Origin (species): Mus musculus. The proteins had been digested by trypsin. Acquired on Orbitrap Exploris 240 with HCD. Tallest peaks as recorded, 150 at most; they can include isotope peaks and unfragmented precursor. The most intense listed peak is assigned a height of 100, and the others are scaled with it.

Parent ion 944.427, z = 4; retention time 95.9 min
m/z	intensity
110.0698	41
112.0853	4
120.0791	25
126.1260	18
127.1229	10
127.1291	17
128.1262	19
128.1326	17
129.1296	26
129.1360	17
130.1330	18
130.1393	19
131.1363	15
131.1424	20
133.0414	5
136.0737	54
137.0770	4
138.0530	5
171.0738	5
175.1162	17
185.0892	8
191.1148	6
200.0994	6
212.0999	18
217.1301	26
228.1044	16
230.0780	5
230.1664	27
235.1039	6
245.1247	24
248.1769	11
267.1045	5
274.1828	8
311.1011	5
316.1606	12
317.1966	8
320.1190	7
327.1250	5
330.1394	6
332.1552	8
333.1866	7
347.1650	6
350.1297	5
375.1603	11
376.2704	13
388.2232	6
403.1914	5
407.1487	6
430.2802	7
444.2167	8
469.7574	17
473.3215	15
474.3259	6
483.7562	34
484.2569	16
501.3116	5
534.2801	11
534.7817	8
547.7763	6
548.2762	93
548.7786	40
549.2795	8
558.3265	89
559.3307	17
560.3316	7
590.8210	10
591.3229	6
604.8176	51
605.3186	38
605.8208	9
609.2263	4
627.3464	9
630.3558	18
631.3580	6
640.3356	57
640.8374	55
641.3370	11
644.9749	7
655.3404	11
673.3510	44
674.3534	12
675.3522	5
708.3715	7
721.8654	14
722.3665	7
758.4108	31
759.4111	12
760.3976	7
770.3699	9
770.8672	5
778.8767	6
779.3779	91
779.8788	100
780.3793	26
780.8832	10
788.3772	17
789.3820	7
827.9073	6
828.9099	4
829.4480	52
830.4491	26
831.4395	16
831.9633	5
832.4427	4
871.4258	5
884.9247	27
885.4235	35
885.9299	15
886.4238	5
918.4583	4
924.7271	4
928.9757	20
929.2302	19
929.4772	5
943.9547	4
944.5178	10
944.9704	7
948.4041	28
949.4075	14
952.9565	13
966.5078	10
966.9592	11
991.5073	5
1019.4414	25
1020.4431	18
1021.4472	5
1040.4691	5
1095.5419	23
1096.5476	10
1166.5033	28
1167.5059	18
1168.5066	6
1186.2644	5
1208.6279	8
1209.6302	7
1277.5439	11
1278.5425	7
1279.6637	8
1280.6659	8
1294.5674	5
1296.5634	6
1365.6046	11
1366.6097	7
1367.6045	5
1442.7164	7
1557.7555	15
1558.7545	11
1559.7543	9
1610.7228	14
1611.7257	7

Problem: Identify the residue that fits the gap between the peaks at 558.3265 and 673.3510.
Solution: Spacing 115.0245 -> asparagine (N) with deamidation, residue mass 115.0269.

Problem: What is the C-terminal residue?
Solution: Arginine, symbol R.

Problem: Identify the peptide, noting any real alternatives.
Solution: [TMT6plex]-SIAEQAHELAYDPNYM[Oxidation]SPFAQFAC[Carbamidomethyl]DN[Deamidated]GLNVR
P(correct): 98%

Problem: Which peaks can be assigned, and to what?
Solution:
- 110.0698: imm(H)
- 112.0853: imm(R-NH3)
- 120.0791: imm(F)
- 126.1260: reporter
- 127.1229: reporter
- 127.1291: reporter
- 128.1262: reporter
- 128.1326: reporter
- 129.1296: reporter
- 129.1360: reporter
- 130.1330: reporter
- 130.1393: reporter
- 131.1363: reporter
- 131.1424: reporter
- 133.0414: imm(C(cam))
- 136.0737: imm(Y)
- 137.0770: imm(Y) M+1
- 175.1162: y1
- 185.0892: int. SP
- 200.0994: int. QA
- 212.0999: int. PN
- 217.1301: int. PF-CO
- 230.1664: tag ion
- 235.1039: int. AY
- 245.1247: int. PF
- 267.1045: int. HE
- 274.1828: y2
- 311.1011: int. YM[Oxidation]
- 316.1606: int. PFA
- 317.1966: b1
- 327.1250: int. DPN
- 332.1552: int. SPF
- 347.1650: int. FAQ
- 350.1297: int. AYD
- 375.1603: int. PNY
- 388.2232: y3
- 403.1914: int. SPFA
- 430.2802: b2
- 444.2167: int. PFAQ
- 473.3215: a3
- 474.3259: a3 M+1
- 483.7562: b7++
- 484.2569: b7++ M+1
- 501.3116: y4
- 548.2762: b8++
- 548.7786: b8++ M+1
- 549.2795: b8++ M+2
- 558.3265: y5
- 559.3307: y5 M+1
- 560.3316: y5 M+2
- 604.8176: b9++
- 605.3186: b9++ M+1
- 605.8208: b9++ M+2
- 609.2263: int. PNYM[Oxidation]S
- 630.3558: b4
- 631.3580: b4 M+1
- 640.3356: b10++
- 640.8374: b10++ M+1
- 641.3370: b10++ M+2
- 673.3510: y6
- 674.3534: y6 M+1
- 675.3522: y6 M+2
- 721.8654: b11++
- 722.3665: b11++ M+1
- 758.4108: b5
- 759.4111: b5 M+1
- 770.3699: y7-H2O
- 779.3779: b12++
- 779.8788: b12++ M+1
- 780.3793: b12++ M+2
- 780.8832: b12++ M+3
- 788.3772: y7
- 789.3820: y7 M+1
- 827.9073: b13++
- 829.4480: b6
- 830.4491: b6 M+1
- 884.9247: b14++
- 885.4235: b14++ M+1
- 885.9299: b14++ M+2
- 886.4238: b14++ M+3
- 948.4041: y8
- 949.4075: y8 M+1
- 966.5078: b7
- 1019.4414: y9
- 1020.4431: y9 M+1
- 1021.4472: y9 M+2
- 1095.5419: b8
- 1096.5476: b8 M+1
- 1166.5033: y10
- 1167.5059: y10 M+1
- 1168.5066: y10 M+2
- 1208.6279: b9
- 1209.6302: b9 M+1
- 1277.5439: y11-NH3
- 1278.5425: y11-NH3 M+1
- 1279.6637: b10
- 1280.6659: b10 M+1
- 1294.5674: y11
- 1365.6046: y12
- 1366.6097: y12 M+1
- 1367.6045: y12 M+2
- 1442.7164: b11
- 1557.7555: b12
- 1558.7545: b12 M+1
- 1559.7543: b12 M+2

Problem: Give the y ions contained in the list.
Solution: y1, y2, y3, y4, y5, y6, y7, y8, y9, y10, y11 and y12.

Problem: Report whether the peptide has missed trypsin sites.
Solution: There are none.